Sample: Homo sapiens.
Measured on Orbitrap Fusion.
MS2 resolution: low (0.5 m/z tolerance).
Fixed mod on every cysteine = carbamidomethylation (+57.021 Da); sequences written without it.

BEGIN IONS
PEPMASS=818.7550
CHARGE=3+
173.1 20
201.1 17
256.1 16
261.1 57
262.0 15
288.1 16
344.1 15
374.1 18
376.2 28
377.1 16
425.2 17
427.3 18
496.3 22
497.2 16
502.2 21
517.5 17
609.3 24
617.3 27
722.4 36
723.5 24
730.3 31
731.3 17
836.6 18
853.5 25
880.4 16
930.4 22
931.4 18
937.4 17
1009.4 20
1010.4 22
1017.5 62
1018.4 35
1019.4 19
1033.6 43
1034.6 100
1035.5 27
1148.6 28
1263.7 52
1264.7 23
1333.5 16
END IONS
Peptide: unassigned